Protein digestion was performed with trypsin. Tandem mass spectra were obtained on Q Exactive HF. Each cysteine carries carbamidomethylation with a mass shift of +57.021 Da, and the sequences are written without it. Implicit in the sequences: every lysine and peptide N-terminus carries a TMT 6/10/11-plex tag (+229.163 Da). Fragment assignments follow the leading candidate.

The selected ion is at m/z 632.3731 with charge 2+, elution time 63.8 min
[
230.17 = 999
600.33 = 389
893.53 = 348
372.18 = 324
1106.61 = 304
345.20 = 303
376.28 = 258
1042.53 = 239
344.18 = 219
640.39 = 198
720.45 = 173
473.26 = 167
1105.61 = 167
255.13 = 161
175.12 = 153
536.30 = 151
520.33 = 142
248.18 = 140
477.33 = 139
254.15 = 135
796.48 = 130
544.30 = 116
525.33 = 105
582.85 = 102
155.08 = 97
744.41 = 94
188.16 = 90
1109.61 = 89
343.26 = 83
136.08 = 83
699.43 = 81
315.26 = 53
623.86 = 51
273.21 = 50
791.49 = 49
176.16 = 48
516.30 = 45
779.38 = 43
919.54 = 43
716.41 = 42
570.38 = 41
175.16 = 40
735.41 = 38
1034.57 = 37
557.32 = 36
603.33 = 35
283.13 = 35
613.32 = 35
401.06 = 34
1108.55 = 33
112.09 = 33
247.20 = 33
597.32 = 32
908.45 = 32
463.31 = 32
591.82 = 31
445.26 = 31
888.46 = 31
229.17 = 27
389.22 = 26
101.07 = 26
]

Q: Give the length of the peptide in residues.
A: Peptide length = 8 residues.

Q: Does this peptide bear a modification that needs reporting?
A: None to report.

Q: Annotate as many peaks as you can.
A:
mz,ion
230.17,intact tag
345.20,b1
376.28,y1
720.45,y5
473.26,b2
520.33,y3
544.30,b3
744.41,b5
623.86,precursor-NH3 2+
791.49,y6
516.30,a3
919.54,y7
716.41,a5
613.32,b4-H2O
463.31,y2
445.26,a2
888.46,b7
101.07,imm Q

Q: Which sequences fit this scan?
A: DQASLGSK (confidence 99%)